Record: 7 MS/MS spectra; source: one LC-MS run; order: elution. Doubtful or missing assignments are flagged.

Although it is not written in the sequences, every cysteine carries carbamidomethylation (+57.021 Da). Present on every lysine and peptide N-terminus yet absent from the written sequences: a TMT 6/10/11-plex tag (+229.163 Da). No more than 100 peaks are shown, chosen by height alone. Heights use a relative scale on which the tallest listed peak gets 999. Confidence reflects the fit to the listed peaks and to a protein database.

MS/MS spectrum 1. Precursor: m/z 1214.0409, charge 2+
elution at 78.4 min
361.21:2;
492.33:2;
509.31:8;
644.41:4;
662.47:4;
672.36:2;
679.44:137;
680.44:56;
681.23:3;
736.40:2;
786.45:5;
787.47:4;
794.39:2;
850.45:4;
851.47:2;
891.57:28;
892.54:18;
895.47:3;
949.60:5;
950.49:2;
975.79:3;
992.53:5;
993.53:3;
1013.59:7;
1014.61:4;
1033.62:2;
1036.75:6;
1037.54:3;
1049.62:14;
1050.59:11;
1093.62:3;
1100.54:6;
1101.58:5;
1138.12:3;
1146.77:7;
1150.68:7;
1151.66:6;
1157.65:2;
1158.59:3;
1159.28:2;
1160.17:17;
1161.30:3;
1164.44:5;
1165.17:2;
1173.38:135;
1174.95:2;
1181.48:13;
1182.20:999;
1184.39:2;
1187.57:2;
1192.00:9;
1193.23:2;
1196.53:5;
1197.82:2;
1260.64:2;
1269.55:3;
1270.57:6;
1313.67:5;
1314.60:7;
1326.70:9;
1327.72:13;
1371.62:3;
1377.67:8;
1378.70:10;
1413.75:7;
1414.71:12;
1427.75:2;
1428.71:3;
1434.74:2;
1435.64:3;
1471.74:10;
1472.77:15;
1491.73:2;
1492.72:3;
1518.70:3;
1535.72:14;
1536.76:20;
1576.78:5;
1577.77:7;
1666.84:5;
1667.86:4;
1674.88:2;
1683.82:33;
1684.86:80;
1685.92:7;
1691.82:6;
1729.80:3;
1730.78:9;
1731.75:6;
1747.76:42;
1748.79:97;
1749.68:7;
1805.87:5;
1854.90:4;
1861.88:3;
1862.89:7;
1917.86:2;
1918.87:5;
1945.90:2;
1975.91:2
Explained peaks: 679.44 -> y7; 891.57 -> y9 +PD; 1747.76 -> b15; 680.44 -> y7 13C; 892.54 -> y9 13C
Sequences that fit:
* M[Oxidation]GMGNNYSGGYGTPDGLGGYGR selected as M+1 | 0.30
* MGM[Oxidation]GNNYSGGYGTPDGLGGYGR selected as M+1 | 0.30
* anything else | 0.40
Same sequence; the site is what is uncertain.

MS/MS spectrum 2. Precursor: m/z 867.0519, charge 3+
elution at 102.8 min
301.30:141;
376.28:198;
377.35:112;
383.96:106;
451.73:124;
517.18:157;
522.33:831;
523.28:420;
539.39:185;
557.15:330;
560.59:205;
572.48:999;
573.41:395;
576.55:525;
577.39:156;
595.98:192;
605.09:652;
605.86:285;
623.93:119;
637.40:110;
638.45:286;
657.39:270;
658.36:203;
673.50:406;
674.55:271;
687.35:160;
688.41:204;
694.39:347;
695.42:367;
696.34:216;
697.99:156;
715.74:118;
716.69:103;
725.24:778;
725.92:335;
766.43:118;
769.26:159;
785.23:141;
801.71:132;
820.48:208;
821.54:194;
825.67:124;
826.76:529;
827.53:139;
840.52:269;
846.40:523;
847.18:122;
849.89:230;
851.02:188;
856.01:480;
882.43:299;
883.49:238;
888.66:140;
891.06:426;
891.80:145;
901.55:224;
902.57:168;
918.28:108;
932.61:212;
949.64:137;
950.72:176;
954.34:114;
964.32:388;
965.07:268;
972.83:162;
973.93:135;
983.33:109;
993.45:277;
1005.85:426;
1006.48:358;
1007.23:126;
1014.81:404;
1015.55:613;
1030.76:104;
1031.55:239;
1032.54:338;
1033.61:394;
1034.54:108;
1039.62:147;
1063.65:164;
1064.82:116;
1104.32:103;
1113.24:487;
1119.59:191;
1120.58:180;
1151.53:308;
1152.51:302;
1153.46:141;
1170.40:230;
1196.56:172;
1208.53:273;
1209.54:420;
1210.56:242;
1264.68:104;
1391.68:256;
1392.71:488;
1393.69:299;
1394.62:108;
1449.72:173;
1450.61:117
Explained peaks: 522.33 -> y4; 637.40 -> y5 +D; 694.39 -> y6 +G; 882.43 -> y8 +GM; 1151.53 -> y11 +PN[Deamidated]G; 576.55 -> y11^2; 1208.53 -> y12 +G; 605.09 -> y12^2; 849.89 -> y17^2; 301.30 -> b1 +A; 657.39 -> b5; 901.55 -> b7 +PF; 1032.54 -> b8 +M; 1119.59 -> b9 +S; 1391.68 -> b12 +SGQ; 725.24 -> b13^2 +G; 1039.62 -> b20^2
Sequences that fit:
* APGSDPFMSSGQGPN[Deamidated]GGMGDPYSR | 0.90
Mass error: +0.8 ppm; Cleavages seen: 11 of 23

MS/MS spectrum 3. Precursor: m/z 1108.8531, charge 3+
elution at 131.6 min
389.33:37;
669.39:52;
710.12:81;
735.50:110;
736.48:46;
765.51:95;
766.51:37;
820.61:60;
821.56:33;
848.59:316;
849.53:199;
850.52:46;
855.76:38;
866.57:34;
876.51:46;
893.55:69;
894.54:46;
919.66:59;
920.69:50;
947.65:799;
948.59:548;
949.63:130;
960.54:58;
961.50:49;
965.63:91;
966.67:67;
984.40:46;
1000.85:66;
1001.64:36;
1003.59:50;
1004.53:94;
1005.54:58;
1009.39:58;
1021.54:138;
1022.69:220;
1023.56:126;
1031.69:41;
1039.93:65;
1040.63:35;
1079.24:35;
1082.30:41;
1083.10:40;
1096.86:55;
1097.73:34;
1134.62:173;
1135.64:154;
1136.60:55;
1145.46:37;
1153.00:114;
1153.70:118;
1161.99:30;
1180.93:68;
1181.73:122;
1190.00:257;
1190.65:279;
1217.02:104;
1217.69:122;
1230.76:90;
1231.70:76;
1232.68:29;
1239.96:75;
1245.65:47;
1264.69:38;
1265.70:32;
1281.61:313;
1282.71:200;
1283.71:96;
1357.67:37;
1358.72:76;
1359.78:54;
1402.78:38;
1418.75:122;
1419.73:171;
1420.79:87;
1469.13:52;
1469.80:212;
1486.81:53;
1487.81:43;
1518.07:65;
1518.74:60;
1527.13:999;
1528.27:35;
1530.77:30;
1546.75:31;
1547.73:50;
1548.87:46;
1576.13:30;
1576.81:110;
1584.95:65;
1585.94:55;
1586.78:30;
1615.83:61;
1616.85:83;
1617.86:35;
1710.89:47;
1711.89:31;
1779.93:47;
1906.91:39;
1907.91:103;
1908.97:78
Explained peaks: 389.33 -> y3 +DVR; 765.51 -> y6 +CTD; 893.55 -> y7 +Q; 1021.54 -> y8 +Q; 1134.62 -> y9 +I; 1281.61 -> y10 +F; 1418.75 -> y11 +H; 710.12 -> y11^2; 1546.75 -> y12 +Q; 855.76 -> y13^2 +Y; 1190.00 -> y20^2; 735.50 -> b5; 848.59 -> b6 +I; 947.65 -> b7 +V; 1230.76 -> b10 +PGE; 1358.72 -> b11 +Q; 1486.81 -> b13 +GA; 1615.83 -> b14 +E; 1906.91 -> b16 +YQ; 1022.69 -> b17^2 +H; 1153.00 -> b19^2 +FI; 1217.02 -> b20^2 +Q; 876.51 -> y7-NH3; 1003.59 -> y8-H2O; 1004.53 -> y8-NH3; 1264.69 -> y10-NH3; 1469.80 -> b13-NH3; 736.48 -> b5 13C; 766.51 -> y6 13C; 849.53 -> b6 13C; 894.54 -> y7 13C; 948.59 -> b7 13C; 1005.54 -> y8-NH3 13C; 1135.64 -> y9 13C; 1231.70 -> b10 13C; 1265.70 -> y10-NH3 13C; 1282.71 -> y10 13C; 1359.78 -> b11 13C; 1487.81 -> b13 13C
Sequences that fit:
* YD[Dehydrated]GSTIVPGEQGAEYQHFIQQCTDDVR | 0.40
* YDGST[Dehydrated]IVPGEQGAEYQHFIQQCTDDVR | 0.20
* YDGS[Dehydrated]TIVPGEQGAEYQHFIQQCTDDVR | 0.20
* anything else | 0.20
Same sequence; the site is what is uncertain.

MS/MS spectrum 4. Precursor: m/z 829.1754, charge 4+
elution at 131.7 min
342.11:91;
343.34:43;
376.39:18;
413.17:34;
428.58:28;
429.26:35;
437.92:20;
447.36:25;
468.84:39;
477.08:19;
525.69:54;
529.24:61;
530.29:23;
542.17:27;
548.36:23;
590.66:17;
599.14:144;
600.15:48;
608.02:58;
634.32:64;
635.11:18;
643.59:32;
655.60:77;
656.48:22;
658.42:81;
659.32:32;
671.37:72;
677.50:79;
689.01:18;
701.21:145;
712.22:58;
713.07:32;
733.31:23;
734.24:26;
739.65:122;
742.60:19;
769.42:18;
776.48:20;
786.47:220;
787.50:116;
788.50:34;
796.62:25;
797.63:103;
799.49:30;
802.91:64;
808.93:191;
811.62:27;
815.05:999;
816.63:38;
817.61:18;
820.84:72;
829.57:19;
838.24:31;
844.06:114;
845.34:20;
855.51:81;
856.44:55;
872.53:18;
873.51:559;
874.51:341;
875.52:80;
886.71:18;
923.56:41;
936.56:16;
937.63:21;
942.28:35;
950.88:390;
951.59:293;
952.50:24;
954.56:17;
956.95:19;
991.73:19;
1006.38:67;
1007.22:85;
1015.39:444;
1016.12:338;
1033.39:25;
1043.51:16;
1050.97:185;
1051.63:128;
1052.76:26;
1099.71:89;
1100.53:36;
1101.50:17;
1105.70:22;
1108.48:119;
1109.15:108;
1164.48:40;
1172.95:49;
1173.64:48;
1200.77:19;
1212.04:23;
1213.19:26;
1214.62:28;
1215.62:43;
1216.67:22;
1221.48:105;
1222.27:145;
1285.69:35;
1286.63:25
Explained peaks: 447.36 -> y2 +AK; 548.36 -> y3 +T; 799.49 -> y6 +GGH; 599.14 -> y9^2 +FIH; 950.88 -> y16^2; 1015.39 -> y17^2 +E; 1108.48 -> y19^2 +DA; 1221.48 -> y21^2 +PE; 529.24 -> b3 +IGE; 658.42 -> b4 +E; 786.47 -> b5 +Q; 1214.62 -> b9; 1285.69 -> b10 +A; 855.51 -> b6-H2O; 873.51 -> b6 or y14^2; 1050.97 -> y18^2 or b18-H2O^2; 530.29 -> b3 13C; 659.32 -> b4 13C; 787.50 -> b5 13C
Sequences that fit:
* IGEEQSPEDAED[Dehydrated]GPPELLFIHGGHTAK | 0.75
* IGEEQSPEDAE[Dehydrated]DGPPELLFIHGGHTAK | 0.05
* anything else | 0.20
Same sequence; the site is what is uncertain.

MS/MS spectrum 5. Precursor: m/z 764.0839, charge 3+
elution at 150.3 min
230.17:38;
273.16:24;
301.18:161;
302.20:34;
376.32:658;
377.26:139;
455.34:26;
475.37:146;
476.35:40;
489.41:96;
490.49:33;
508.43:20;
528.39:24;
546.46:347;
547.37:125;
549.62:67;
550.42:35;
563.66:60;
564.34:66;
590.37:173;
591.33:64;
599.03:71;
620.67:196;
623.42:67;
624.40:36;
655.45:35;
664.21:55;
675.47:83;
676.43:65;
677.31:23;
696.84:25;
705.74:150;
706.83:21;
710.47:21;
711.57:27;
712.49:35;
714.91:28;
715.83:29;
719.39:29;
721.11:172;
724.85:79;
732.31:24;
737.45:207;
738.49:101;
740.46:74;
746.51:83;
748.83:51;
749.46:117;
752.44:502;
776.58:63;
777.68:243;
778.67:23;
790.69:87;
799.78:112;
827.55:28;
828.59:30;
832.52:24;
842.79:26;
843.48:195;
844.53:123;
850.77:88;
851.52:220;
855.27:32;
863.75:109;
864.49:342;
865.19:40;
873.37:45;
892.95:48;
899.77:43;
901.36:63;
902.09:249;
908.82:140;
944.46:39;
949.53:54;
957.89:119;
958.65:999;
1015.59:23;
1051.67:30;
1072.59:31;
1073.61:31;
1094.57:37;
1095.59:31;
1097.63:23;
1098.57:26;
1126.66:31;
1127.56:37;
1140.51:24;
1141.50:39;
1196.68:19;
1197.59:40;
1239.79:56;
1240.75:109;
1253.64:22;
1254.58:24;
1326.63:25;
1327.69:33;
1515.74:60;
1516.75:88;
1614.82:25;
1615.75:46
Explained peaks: 376.32 -> y1 +K; 489.41 -> y2 +L; 546.46 -> y3 +G; 675.47 -> y4 +E; 776.58 -> y5 +T; 1051.67 -> y8 +STS; 843.48 -> b6; 1126.66 -> b8 +PW; 1239.79 -> b9 +L; 620.67 -> b9^2; 1326.63 -> b10 +S; 1615.75 -> b13 +TST; 957.89 -> b16^2 +EGL; 528.39 -> y3-H2O; 705.74 -> b11-H2O^2; 799.78 -> b13-H2O^2; 377.26 -> y1 13C; 490.49 -> y2 13C; 547.37 -> y3 13C; 844.53 -> b6 13C
Sequences that fit:
* IN[Deamidated]GEAQPWLSTSTEGLK | 0.95
Mass error: +1.8 ppm; Cleavages seen: 9 of 16

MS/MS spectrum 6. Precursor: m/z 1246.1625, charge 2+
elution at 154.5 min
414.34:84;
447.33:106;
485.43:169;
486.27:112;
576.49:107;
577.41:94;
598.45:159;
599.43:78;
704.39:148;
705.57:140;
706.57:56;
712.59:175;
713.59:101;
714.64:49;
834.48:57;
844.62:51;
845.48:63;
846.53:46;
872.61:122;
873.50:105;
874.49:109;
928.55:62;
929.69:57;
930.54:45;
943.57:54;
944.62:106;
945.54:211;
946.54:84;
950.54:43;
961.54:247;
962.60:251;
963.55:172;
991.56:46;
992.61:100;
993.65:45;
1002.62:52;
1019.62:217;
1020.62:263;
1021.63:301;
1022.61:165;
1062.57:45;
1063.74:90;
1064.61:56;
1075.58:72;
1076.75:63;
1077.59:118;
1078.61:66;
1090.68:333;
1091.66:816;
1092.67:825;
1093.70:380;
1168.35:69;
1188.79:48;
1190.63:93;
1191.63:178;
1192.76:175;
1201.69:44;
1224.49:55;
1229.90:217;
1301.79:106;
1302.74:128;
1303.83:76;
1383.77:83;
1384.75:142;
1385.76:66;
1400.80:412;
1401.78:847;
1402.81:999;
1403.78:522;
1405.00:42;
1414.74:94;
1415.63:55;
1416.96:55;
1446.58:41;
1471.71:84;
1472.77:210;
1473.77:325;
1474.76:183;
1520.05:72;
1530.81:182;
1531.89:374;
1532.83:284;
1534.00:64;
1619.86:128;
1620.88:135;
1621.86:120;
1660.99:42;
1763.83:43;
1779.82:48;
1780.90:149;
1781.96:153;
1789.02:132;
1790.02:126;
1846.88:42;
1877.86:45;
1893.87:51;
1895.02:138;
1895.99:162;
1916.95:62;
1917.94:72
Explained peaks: 447.33 -> y2 +AK; 576.49 -> y3 +E; 704.39 -> y5 +GA; 961.54 -> y7 +QE; 1190.63 -> y9 +ND; 1400.80 -> y11 +PI; 1471.71 -> y12 +A; 414.34 -> b2 +AL; 485.43 -> b3 +A; 598.45 -> b4 +L; 712.59 -> b5 +N; 872.61 -> b6 +C; 1019.62 -> b7 +F; 1090.68 -> b8 +A; 1414.74 -> b11 +PIN; 943.57 -> y7-H2O; 944.62 -> y7-NH3; 1383.77 -> y11-NH3; 1002.62 -> b7-NH3; 844.62 -> a6; 991.56 -> a7; 1062.57 -> a8; 599.43 -> b4 13C; 713.59 -> b5 13C; 1415.63 -> b11 13C
Sequences that fit:
* ALALNCFAPINDQEGAEAK selected as M+1 | 0.45
* ALALNCFAPIN[Deamidated]DQEGAEAK | 0.25
* ALALN[Deamidated]CFAPINDQEGAEAK | 0.20
Either deamidation, or the instrument picked a heavier isotope.

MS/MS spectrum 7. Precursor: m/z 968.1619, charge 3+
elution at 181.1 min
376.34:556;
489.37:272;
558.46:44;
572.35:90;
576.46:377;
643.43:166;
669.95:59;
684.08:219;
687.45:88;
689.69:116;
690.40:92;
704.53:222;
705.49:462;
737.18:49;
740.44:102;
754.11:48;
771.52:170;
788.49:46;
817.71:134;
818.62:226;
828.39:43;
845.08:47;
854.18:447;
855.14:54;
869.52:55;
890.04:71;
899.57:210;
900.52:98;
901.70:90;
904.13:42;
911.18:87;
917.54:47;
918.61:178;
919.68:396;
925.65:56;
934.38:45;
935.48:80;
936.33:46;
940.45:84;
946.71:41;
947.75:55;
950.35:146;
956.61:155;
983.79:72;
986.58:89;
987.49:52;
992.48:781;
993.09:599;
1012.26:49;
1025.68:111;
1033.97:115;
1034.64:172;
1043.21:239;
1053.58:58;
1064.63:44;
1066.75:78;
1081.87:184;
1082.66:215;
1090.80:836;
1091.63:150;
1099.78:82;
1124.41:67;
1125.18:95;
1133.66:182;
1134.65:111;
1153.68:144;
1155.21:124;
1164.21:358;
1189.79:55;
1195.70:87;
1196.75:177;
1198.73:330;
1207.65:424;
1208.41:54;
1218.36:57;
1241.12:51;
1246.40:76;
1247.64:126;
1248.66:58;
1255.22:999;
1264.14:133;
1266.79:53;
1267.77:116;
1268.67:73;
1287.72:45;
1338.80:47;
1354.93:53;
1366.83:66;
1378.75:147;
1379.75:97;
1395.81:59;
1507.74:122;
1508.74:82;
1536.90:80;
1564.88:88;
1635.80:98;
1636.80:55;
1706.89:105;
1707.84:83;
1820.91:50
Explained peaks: 376.34 -> y1 +K; 489.37 -> y2 +L; 576.46 -> y3 +S; 705.49 -> y4 +Q[Deamidated]; 818.62 -> y5 +I; 919.68 -> y6 +T; 1082.66 -> y7 +Y; 1196.75 -> y8 +N; 1267.77 -> y9 +A; 1395.81 -> y10 +Q; 828.39 -> y12^2 +ME; 1066.75 -> y16^2; 572.35 -> b3 +DNL; 643.43 -> b4 +A; 771.52 -> b5 +Q; 899.57 -> b6 +Q; 986.58 -> b7 +S; 1133.66 -> b8 +F; 1247.64 -> b9 +N; 1378.75 -> b10 +M; 1507.74 -> b11 +E; 1635.80 -> b12 +Q; 1706.89 -> b13 +A; 854.18 -> b13^2; 1820.91 -> b14 +N; 911.18 -> b14^2; 992.48 -> b15^2 +Y; 1043.21 -> b16^2 +T; 1099.78 -> b17^2 +I; 1164.21 -> b18^2 +Q[Deamidated]; 1207.65 -> b19^2 +S; 1264.14 -> b20^2 +L; 558.46 -> y3-H2O; 687.45 -> y4-H2O; 1064.63 -> y7-H2O; 754.11 -> y11-H2O^2; 845.08 -> b13-H2O^2; 1090.80 -> b17-H2O^2; 1155.21 -> b18-H2O^2; 1198.73 -> b19-H2O^2; 1255.22 -> b20-H2O^2; 689.69 -> y10-H2O^2 or b10^2; 900.52 -> b6 13C; 987.49 -> b7 13C; 1134.65 -> b8 13C; 1248.66 -> b9 13C; 1268.67 -> y9 13C; 1379.75 -> b10 13C; 1508.74 -> b11 13C; 1636.80 -> b12 13C; 1707.84 -> b13 13C
Sequences that fit:
* DNLAQQSFNMEQANYTIQ[Deamidated]SLK | 0.55
* DNLAQQSFNMEQAN[Deamidated]YTIQSLK | 0.25
* DNLAQQSFNMEQ[Deamidated]ANYTIQSLK | 0.15
Same sequence; the site is what is uncertain.

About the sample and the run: Material from Homo sapiens was analysed. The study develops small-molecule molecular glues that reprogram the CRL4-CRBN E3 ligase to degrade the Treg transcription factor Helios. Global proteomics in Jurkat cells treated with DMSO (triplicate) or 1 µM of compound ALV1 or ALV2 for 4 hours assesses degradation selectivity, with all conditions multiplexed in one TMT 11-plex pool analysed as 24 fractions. The sample: run type: fraction series; strain: Jurkat; material: cells; health: T-cell acute lymphoblastic leukemia cell line; time: 4 hours; tmt channels: vehicle (DMSO) x3, ALV1 1 µM, ALV2 1 µM; fraction: 15. The protein sample was treated with trypsin for digestion. Acquisition: CID on Orbitrap Fusion Lumos. Fragment masses are of low resolution, good to about 0.5 m/z.